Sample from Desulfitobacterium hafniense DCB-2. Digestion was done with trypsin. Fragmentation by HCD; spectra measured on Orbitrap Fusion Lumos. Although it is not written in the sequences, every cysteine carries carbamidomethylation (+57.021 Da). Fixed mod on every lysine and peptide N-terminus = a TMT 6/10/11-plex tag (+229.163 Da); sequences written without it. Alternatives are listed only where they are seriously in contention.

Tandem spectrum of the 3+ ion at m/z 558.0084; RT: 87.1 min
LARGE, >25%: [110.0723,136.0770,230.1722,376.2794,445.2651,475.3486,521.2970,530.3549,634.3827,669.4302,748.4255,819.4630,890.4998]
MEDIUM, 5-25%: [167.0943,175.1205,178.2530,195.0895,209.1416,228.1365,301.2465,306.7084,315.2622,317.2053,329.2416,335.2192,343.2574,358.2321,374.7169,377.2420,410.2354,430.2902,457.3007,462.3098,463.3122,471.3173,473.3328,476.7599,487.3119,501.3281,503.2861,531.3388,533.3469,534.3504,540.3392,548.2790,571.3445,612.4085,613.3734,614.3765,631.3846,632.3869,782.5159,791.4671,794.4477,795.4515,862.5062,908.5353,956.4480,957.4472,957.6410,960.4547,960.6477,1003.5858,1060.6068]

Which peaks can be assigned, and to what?
ion	m/z
Imm-H	110.07
internal-GH-CO	167.09
internal-GH	195.09
internal-LN	228.14
tag ion	230.17
y3^2	306.71
y4^2	335.22
y1	376.28
b1	377.24
y2	475.35
b3-H2O	503.29
b3	521.30
y3	612.41
b4	634.38
y4	669.43
b5	748.43
y5	782.52
a6	791.47
b6	819.46
a7	862.51
b7	890.50
b8	1003.59
b9	1060.61

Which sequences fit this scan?
FGSLNAAIGHVK, 0.99

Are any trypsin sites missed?
No missed cleavages.

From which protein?
Cobalamin synthesis protein P47K (Dhaf_1916, B8FR41), residues 262 to 273.

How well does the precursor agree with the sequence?
Against the calculated m/z of 558.0031, the error is +9.6 ppm.